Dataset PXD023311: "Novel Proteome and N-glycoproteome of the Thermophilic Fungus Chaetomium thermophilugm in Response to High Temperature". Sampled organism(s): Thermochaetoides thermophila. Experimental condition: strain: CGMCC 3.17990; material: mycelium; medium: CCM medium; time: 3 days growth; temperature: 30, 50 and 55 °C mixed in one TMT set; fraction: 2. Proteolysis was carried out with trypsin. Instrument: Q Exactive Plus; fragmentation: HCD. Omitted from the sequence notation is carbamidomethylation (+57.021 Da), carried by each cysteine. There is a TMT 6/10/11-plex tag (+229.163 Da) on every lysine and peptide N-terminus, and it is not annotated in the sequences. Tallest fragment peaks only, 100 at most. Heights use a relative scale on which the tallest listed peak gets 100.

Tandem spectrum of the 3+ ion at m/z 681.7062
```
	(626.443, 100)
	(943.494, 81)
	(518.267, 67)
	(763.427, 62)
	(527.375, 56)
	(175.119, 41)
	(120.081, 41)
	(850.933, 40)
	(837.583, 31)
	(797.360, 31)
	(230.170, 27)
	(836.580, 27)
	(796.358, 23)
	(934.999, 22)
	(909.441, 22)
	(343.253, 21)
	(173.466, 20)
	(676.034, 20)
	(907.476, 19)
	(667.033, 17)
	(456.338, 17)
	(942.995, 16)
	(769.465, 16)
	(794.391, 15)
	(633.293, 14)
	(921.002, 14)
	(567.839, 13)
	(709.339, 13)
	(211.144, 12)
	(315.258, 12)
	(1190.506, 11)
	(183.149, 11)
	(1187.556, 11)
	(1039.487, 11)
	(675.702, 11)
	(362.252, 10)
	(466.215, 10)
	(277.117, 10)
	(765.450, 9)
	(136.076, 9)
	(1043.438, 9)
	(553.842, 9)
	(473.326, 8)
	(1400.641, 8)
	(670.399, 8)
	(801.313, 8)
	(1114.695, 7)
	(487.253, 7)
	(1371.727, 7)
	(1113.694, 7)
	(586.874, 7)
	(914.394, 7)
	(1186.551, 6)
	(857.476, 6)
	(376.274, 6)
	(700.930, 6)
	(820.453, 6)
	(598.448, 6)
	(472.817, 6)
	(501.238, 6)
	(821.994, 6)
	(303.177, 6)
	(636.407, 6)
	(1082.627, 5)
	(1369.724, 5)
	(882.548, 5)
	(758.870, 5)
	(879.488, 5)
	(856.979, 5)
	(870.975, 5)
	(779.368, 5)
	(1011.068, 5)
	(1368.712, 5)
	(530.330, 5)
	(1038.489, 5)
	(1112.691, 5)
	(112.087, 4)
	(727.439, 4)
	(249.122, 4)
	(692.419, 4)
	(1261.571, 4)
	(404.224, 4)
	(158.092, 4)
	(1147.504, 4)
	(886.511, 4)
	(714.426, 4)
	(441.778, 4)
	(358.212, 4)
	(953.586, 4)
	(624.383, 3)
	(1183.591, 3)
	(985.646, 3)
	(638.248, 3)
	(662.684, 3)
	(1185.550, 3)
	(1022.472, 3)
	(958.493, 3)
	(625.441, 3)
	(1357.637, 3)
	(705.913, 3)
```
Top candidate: LLAVPLFELYDNTQR, carrying a sodium ion in place of a proton (+21.982 Da) at an undetermined site
Est. probability: 0.90
Other possibilities: n/a
Protein: Cleavage and polyadenylation specificity factor subunit 5 (CTHT_0025930, G0S693)
Organism: Chaetomium thermophilum
Observed mass: 2042.097 Da
Peak identities: 175.12 -> y(1), 303.18 -> y(2), 404.22 -> y(3), 518.27 -> y(4), 633.29 -> y(5), 796.36 -> y(6), 909.44 -> y(7), 709.34 -> y(11)^2, 758.87 -> y(12)^2, 794.39 -> y(13)^2, 850.93 -> y(14)^2, 343.25 -> b(1), 456.34 -> b(2), 527.38 -> b(3), 626.44 -> b(4), 836.58 -> b(6), 158.09 -> y(1)-NH3, 501.24 -> y(4)-NH3, 1043.44 -> y(8)-NH3, 1190.51 -> y(9)-NH3, 1400.64 -> y(11)-NH3, 315.26 -> a(1), 598.45 -> a(4), 675.70 -> precursor-H2O^3, 676.03 -> precursor-NH3^3, 183.15 -> internal-PL-CO, 211.14 -> internal-PL, 358.21 -> internal-PLF, 112.09 -> R-NH3 immonium, 120.08 -> F immonium, 136.08 -> Y immonium, 230.17 -> tag ion